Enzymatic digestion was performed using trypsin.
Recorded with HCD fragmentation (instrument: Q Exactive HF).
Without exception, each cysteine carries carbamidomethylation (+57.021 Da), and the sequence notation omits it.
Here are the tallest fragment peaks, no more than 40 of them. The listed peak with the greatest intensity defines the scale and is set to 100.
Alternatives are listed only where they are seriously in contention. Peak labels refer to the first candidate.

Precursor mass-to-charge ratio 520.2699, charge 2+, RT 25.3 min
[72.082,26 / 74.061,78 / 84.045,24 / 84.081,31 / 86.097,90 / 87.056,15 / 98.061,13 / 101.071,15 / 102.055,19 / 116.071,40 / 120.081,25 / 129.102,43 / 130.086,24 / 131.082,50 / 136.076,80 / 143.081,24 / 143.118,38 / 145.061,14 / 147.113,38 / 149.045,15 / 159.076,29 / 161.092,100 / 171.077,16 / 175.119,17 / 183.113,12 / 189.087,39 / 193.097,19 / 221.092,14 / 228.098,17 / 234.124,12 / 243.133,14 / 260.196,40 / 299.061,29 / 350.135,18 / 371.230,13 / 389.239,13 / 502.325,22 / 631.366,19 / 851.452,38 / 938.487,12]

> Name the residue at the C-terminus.
The residue is lysine (K).

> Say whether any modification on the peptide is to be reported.
No, none to report.

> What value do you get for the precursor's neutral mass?
M = (m/z − 1.00728) × 2 = 1038.525 Da.

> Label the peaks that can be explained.
147.113 → y1 +K
260.196 → y2 +I
389.239 → y3 +E
502.325 → y4 +L
631.366 → y5 +E
851.452 → y7 +GY
938.487 → y8 +S
189.087 → b2 +TS
129.102 → y1-H2O
130.086 → y1-NH3
371.230 → y3-H2O
171.077 → b2-H2O
228.098 → b3-H2O
74.061 → a1
161.092 → a2
145.061 → internal SG
193.097 → internal GY-CO
221.092 → internal GY
243.133 → internal EL
350.135 → internal GYE
84.045 → immonium E-H2O
84.081 → immonium K-NH3
86.097 → immonium L/I
102.055 → immonium E
136.076 → immonium Y

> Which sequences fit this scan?
TSGYELEIK (near certain, 99%)

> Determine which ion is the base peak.
The signal at m/z 161.092 corresponds to a2, namely the first 2 residues (TS), charge 1+, minus CO.